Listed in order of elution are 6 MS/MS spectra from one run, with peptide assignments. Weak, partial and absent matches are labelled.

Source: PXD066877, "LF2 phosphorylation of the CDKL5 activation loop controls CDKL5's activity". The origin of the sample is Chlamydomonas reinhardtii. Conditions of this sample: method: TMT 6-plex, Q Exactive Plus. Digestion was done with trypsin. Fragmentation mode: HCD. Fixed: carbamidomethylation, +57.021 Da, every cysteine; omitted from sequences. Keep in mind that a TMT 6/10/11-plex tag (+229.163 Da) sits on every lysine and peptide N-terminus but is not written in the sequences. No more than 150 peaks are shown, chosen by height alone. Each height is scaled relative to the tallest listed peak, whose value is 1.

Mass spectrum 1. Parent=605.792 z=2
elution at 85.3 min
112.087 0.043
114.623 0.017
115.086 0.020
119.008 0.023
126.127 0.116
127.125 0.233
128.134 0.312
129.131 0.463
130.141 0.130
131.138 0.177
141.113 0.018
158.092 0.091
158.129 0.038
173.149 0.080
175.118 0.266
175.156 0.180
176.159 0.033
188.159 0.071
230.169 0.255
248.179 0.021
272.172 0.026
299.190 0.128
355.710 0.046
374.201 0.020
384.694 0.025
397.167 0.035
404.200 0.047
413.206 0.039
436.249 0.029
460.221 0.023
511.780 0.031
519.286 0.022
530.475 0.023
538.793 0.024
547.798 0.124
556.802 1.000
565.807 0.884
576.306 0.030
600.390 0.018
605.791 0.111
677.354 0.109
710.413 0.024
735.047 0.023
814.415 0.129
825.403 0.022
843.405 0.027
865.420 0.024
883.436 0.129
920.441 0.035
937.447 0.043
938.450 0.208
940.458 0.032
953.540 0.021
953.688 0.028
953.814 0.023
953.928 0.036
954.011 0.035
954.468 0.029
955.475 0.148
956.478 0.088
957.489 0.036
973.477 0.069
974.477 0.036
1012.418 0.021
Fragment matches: 175.118: y1, 519.286: y5, 576.306: y6, 677.354: y7, 814.415: y8, 397.167: b1, 158.092: y1-NH3, 436.249: b2-H3PO4, 384.694: b6-H3PO4++, 825.403: b7-H3PO4, 413.206: b7-H3PO4++, 556.802: prec-H3PO4++, 605.791: prec++, 112.087: imm. R-NH3, 230.169: whole tag, 126.127: reporter, 127.125: reporter, 128.134: reporter, 129.131: reporter, 130.141: reporter, 131.138: reporter
First choice: S[Phospho]HTGSSGLR, near certain
Molecular formula: C43[13C]4H81N15[15N]O19P; Monoisotopic mass: 1209.5706 Da; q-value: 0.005; Protein: Uncharacterized protein (CHLRE_13g564500v5, A0A2K3CZ84); Neutral mass: 1209.569 Da

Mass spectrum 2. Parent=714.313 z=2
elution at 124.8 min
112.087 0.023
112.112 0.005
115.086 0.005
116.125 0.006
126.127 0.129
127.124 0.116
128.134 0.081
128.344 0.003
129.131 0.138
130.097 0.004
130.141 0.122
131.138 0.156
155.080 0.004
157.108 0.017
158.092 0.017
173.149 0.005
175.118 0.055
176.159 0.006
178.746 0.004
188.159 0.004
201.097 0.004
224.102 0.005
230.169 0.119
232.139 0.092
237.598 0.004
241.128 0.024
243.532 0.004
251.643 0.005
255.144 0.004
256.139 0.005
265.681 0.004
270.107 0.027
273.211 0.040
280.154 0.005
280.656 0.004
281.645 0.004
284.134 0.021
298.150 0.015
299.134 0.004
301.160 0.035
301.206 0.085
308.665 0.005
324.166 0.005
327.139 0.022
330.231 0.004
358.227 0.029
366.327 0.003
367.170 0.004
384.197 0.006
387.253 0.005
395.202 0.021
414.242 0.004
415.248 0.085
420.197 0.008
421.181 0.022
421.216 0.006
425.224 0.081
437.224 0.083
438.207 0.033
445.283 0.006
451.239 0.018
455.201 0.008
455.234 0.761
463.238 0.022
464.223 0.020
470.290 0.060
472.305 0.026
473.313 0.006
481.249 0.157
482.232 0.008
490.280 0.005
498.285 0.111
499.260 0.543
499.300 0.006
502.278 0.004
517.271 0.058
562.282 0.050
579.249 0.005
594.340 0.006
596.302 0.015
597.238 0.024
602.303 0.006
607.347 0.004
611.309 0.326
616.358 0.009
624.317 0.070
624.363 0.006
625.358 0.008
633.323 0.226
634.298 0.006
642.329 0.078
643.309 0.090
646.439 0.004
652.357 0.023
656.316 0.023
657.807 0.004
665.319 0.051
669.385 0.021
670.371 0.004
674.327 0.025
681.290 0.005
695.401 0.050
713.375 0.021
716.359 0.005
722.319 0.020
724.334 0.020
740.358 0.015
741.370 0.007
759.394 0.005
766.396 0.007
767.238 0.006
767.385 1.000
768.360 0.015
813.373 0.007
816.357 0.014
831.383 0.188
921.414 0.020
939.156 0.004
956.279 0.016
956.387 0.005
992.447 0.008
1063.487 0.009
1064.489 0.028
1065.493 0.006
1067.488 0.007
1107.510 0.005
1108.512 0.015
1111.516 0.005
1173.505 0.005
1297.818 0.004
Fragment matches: 175.118: y1, 232.139: y2, 597.238: y5, 301.206: b1, 358.227: b2, 415.248: b3, 562.282: b4, 716.359: b6, 831.383: b7, 157.108: y1-H2O, 158.092: y1-NH3, 301.160: y3-H3PO4, 499.260: y5-H3PO4, 768.360: y8-H3PO4, 498.285: b4-CH4SO, 652.357: b6-CH4SO, 767.385: b7-CH4SO, 813.373: b7-H2O, 273.211: a1, 330.231: a2, 387.253: a3, 665.319: prec-H3PO4++, 270.107: internal PGD, 112.087: imm. R-NH3, 230.169: whole tag, 126.127: reporter, 127.124: reporter, 128.134: reporter, 129.131: reporter, 130.141: reporter, 131.138: reporter
First choice: AGGM[Oxidation]PGDPTS[Phospho]GR, likely; or AGGM[Oxidation]PGDPT[Phospho]SGR, long shot
Protein: Dynein axonemal intermediate chain 4 (BOP5, Q5XPS1); Neutral mass: 1426.611 Da

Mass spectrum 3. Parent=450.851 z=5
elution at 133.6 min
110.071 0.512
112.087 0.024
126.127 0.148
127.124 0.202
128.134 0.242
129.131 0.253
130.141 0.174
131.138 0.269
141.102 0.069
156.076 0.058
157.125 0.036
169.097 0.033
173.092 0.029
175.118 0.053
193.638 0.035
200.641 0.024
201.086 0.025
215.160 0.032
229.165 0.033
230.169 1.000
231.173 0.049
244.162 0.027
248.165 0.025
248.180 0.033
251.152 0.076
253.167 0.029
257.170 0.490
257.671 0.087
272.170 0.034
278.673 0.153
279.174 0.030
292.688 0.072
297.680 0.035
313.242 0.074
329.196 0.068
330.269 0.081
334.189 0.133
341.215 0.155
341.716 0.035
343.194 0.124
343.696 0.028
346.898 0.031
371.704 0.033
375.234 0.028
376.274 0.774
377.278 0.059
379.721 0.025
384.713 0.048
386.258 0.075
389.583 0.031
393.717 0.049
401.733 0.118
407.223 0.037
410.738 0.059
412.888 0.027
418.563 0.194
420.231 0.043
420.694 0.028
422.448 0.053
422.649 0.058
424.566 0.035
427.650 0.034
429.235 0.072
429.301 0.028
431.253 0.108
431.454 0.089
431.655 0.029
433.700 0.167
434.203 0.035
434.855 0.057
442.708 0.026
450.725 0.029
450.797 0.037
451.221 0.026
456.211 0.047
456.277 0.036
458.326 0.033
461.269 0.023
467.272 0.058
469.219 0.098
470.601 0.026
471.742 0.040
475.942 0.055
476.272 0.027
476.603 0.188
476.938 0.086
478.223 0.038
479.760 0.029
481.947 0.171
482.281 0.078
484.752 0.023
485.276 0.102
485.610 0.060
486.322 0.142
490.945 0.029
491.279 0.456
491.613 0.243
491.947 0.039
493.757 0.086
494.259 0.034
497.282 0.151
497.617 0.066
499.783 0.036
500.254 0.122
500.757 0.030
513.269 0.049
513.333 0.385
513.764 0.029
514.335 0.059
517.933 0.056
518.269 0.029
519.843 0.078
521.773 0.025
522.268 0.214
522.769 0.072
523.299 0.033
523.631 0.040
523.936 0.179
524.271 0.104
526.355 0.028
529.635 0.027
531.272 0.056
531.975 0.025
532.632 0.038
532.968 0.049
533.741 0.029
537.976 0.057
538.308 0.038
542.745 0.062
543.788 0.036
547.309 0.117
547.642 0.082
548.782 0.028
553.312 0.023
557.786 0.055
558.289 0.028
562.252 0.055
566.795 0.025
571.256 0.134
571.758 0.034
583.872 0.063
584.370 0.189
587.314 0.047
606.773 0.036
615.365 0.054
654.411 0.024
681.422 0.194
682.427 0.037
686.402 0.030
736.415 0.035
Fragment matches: 376.274: y1, 513.333: y2, 257.170: y2++, 584.370: y3, 292.688: y3++, 681.422: y4, 341.215: y4++, 519.843: y5++, 346.898: y5+++, 583.872: y7++, 389.583: y7+++, 456.277: y9+++, 532.968: y11+++, 193.638: b1++, 244.162: b2++, 442.708: b5++, 478.223: b6++, 542.745: b7++, 571.256: b8++, 606.773: b9++, 523.936: b10+++, 278.673: b3-H3PO4++, 343.194: b4-H3PO4++, 393.717: b5-H3PO4++, 433.700: b5-H2O++, 429.235: b6-H3PO4++, 469.219: b6-H2O++, 493.757: b7-H3PO4++, 533.741: b7-H2O++, 522.268: b8-H3PO4++, 562.252: b8-H2O++, 557.786: b9-H3PO4++, 736.415: b10-H3PO4++, 431.253: prec-H3PO4^5, 141.102: internal PA-CO, 169.097: internal PA, 173.092: internal TA, 201.086: internal AE, 429.301: internal AK, 486.322: internal GAK, 526.355: internal AKP, 615.365: internal EGAK, 110.071: imm. H, 112.087: imm. R-NH3, 230.169: whole tag, 126.127: reporter, 127.124: reporter, 128.134: reporter, 129.131: reporter, 130.141: reporter, 131.138: reporter, 231.173: whole tag isotope, 257.671: y2++ isotope, 279.174: b3-H3PO4++ isotope, 341.716: y4++ isotope, 343.696: b4-H3PO4++ isotope, 377.278: y1 isotope, 431.454: prec-H3PO4^5 isotope, 431.655: prec-H3PO4^5 2nd isotope, 434.203: b5-H2O++ isotope, 494.259: b7-H3PO4++ isotope, 514.335: y2 isotope, 522.769: b8-H3PO4++ isotope, 524.271: b10+++ isotope, 558.289: b9-H3PO4++ isotope, 571.758: b8++ isotope, 682.427: y4 isotope
First choice: RTS[Phospho]ETAEGAKPAHK, likely; or RT[Phospho]SETAEGAKPAHK, long shot
Protein: Uncharacterized protein (CHLRE_15g639100v5, A0A2K3CWR1); Neutral mass: 2249.219 Da

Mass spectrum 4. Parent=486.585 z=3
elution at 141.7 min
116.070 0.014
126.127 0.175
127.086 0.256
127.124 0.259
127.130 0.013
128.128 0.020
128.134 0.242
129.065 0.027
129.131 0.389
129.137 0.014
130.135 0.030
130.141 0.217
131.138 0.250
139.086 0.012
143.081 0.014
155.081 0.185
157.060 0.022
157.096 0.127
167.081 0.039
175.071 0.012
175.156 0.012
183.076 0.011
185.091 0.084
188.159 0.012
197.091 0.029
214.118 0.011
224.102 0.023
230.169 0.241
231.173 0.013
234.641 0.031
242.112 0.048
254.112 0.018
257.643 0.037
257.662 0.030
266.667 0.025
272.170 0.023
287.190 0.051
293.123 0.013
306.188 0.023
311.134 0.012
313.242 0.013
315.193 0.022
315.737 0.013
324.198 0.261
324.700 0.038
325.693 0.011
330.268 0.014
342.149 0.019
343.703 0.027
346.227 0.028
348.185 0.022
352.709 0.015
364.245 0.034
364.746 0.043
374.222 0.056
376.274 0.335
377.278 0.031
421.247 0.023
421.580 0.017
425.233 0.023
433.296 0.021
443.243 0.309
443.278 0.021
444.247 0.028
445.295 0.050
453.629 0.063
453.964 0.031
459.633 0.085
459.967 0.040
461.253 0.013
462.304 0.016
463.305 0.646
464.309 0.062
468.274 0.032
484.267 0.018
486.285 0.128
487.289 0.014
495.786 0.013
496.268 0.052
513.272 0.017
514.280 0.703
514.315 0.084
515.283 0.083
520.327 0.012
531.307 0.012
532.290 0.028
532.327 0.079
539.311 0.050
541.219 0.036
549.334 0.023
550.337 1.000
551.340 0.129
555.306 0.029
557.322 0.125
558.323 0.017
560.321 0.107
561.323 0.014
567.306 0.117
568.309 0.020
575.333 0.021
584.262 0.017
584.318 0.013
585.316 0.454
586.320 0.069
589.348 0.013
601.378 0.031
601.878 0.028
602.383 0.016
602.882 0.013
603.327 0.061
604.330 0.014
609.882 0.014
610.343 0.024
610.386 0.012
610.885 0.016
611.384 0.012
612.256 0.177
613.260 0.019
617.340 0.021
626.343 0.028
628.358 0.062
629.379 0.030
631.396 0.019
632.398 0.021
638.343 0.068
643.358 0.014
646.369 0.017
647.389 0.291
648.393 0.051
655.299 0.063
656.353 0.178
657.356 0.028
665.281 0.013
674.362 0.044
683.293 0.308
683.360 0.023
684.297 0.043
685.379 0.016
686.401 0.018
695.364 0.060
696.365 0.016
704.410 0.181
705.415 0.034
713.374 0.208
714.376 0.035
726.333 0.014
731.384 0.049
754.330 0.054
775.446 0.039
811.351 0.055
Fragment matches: 376.274: y1, 463.305: y2, 550.337: y3, 647.389: y4, 324.198: y4++, 704.410: y5, 352.709: y5++, 775.446: y6, 287.190: b1, 374.222: b2, 541.219: b3, 612.256: b4, 683.293: b5, 754.330: b6, 811.351: b7, 445.295: y2-H2O, 532.327: y3-H2O, 266.667: y3-H2O++, 629.379: y4-H2O, 315.193: y4-H2O++, 686.401: y5-H2O, 343.703: y5-H2O++, 443.243: b3-H3PO4, 514.280: b4-H3PO4, 585.316: b5-H3PO4, 665.281: b5-H2O, 656.353: b6-H3PO4, 713.374: b7-H3PO4, 346.227: a2, 584.262: a4, 655.299: a5, 726.333: a6, 127.086: internal GP-CO, 129.065: internal AG, 143.081: internal AA, 155.081: internal GP, 157.060: internal SS-H2O, 157.096: internal PS-CO, 167.081: internal PS-H2O, 175.071: internal SS, 185.091: internal PS, 214.118: internal AAA, 224.102: internal GPS-H2O, 242.112: internal GPS, 230.169: whole tag, 126.127: reporter, 127.124: reporter, 127.130: reporter, 128.128: reporter, 128.134: reporter, 129.131: reporter, 129.137: reporter, 130.135: reporter, 130.141: reporter, 131.138: reporter, 231.173: whole tag isotope, 324.700: y4++ isotope, 377.278: y1 isotope, 444.247: b3-H3PO4 isotope, 464.309: y2 isotope, 515.283: b4-H3PO4 isotope, 551.340: y3 isotope, 586.320: b5-H3PO4 isotope, 613.260: b4 isotope, 648.393: y4 isotope, 657.356: b6-H3PO4 isotope, 684.297: b5 isotope, 705.415: y5 isotope, 714.376: b7-H3PO4 isotope
First choice: GSS[Phospho]AAAGPSSK, near certain
Molecular formula: C52[13C]8H103N14[15N]2O23P; Monoisotopic mass: 1456.7329 Da; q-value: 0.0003; Protein: Flagellar associated protein (CHLRE_16g654150v5, A0A2K3CT22); Neutral mass: 1456.733 Da

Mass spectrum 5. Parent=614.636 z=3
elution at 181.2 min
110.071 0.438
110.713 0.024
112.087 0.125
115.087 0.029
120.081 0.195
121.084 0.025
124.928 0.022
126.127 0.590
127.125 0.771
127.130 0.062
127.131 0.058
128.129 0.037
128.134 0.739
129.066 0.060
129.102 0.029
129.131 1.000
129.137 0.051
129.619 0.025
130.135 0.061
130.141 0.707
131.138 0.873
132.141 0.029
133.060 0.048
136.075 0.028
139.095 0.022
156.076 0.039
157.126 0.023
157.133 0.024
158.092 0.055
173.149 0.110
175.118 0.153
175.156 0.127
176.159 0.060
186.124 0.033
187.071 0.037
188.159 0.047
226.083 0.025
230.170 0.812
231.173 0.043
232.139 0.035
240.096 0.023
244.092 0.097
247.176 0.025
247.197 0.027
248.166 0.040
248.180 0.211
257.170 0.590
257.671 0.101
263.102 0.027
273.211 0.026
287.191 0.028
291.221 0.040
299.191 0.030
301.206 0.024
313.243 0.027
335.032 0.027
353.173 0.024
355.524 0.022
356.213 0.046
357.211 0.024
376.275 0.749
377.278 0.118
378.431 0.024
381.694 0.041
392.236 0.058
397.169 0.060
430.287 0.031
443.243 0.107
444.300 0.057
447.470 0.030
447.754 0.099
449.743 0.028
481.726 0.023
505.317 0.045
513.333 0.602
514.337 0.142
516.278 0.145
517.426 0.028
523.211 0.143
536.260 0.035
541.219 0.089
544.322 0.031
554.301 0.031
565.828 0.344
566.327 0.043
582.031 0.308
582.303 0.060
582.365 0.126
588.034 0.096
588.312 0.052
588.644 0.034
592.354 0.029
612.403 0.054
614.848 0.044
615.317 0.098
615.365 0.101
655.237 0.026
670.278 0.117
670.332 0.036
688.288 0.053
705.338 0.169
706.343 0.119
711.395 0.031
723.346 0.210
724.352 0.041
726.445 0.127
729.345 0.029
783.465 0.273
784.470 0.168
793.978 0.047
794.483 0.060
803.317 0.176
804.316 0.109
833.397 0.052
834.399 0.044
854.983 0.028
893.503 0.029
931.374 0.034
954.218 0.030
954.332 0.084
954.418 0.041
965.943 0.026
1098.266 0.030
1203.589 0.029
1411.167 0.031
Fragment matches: 376.275: y1, 513.333: y2, 257.170: y2++, 612.403: y3, 726.445: y5, 783.465: y6, 392.236: y6++, 397.169: b1, 541.219: b3, 688.288: b4, 803.317: b5, 931.374: b6, 447.754: y7-NH3++, 356.213: b2-H3PO4, 443.243: b3-H3PO4, 523.211: b3-H2O, 670.278: b4-H2O, 705.338: b5-H3PO4, 833.397: b6-H3PO4, 244.092: internal DQ, 263.102: internal FD, 110.071: imm. H, 120.081: imm. F, 230.170: whole tag, 126.127: reporter, 127.125: reporter, 127.130: reporter, 127.131: reporter, 128.129: reporter, 128.134: reporter, 129.131: reporter, 129.137: reporter, 130.135: reporter, 130.141: reporter, 131.138: reporter, 121.084: imm. F isotope, 132.141: reporter isotope, 231.173: whole tag isotope, 257.671: y2++ isotope, 377.278: y1 isotope, 514.337: y2 isotope, 706.343: b5-H3PO4 isotope, 784.470: y6 isotope, 804.316: b5 isotope, 834.399: b6-H3PO4 isotope
First choice: S[Phospho]GSFDQQGGGVHK, near certain
Molecular formula: C70[13C]8H123N20[15N]2O27P; Monoisotopic mass: 1840.8875 Da; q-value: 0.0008; Protein: PAS domain-containing protein (CHLRE_02g142166v5, A0A2K3E4J2); Neutral mass: 1840.886 Da

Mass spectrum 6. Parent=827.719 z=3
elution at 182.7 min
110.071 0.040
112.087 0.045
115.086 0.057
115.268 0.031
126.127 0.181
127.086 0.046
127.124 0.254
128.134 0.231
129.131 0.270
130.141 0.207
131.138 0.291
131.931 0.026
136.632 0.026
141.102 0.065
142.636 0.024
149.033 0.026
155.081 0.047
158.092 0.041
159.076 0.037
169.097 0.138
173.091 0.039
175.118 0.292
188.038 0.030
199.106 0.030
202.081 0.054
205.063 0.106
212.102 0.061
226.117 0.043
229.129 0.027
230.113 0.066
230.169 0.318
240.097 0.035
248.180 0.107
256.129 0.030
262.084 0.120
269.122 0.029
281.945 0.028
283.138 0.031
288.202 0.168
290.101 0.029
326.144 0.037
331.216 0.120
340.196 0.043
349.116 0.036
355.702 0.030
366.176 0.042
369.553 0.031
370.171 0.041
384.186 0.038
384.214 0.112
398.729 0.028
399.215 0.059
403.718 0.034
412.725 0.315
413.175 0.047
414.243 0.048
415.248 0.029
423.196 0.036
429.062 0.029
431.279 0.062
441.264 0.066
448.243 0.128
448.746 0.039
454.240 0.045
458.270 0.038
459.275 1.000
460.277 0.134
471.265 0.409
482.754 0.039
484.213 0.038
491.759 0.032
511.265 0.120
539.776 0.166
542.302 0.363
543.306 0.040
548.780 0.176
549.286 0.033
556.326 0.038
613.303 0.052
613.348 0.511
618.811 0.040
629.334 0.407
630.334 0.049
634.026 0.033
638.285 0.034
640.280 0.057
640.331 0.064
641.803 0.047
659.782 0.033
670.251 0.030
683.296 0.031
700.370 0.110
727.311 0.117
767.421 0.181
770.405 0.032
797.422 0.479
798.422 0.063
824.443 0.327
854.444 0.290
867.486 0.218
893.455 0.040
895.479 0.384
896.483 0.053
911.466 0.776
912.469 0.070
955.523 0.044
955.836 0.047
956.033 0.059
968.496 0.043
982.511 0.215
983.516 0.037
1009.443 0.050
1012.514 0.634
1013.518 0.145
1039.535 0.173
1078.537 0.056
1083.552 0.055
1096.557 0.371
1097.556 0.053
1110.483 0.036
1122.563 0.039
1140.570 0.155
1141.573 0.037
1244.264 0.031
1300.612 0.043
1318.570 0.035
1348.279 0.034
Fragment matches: 175.118: y1, 288.202: y2, 640.280: y6, 727.311: y7, 1009.443: y11, 1110.483: y12, 331.216: b1, 459.275: b2, 556.326: b3, 613.348: b4, 767.421: b6, 824.443: b7, 895.479: b8, 982.511: b9, 1039.535: b10, 1096.557: b11, 1300.612: b13, 158.092: y1-NH3, 414.243: y4-H3PO4, 471.265: y5-H3PO4, 542.302: y6-H3PO4, 629.334: y7-H3PO4, 700.370: y8-H3PO4, 797.422: y9-H3PO4, 399.215: y9-H3PO4++, 854.444: y10-H3PO4, 911.466: y11-H3PO4, 1012.514: y12-H3PO4, 1083.552: y13-H3PO4, 1140.570: y14-H3PO4, 441.264: b2-H2O, 1078.537: b11-H2O, 431.279: a2, 867.486: a8, 127.086: internal PG-CO, 141.102: internal PA-CO, 155.081: internal PG, 159.076: internal AS, 169.097: internal PA, 173.091: internal AT, 202.081: internal SGG, 205.063: internal GM[Oxidation], 212.102: internal GPG, 226.117: internal QP, 230.113: internal GAT, 256.129: internal PAS, 262.084: internal GGM[Oxidation], 269.122: internal GPGG, 283.138: internal QPG, 349.116: internal SGGM[Oxidation], 366.176: internal PGPGG, 370.171: internal PGGAS, 384.186: internal PASAG, 112.087: imm. R-NH3, 230.169: whole tag, 126.127: reporter, 127.124: reporter, 128.134: reporter, 129.131: reporter, 130.141: reporter, 131.138: reporter, 460.277: b2 isotope, 543.306: y6-H3PO4 isotope, 630.334: y7-H3PO4 isotope, 798.422: y9-H3PO4 isotope, 896.483: b8 isotope, 912.469: y11-H3PO4 isotope, 983.516: b9 isotope, 1013.518: y12-H3PO4 isotope, 1097.556: b11 isotope, 1141.573: y14-H3PO4 isotope
First choice: TQPGPGGASGGM[Oxidation]GATGGPASAGGS[Phospho]LR, near certain
Molecular formula: C94[13C]4H163N31[15N]O39PS; Monoisotopic mass: 2480.1318 Da; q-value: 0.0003; Protein: Spermatogenesis-associated protein 17 (CHLRE_11g482300v5, A0A2K3D8V0); Neutral mass: 2480.135 Da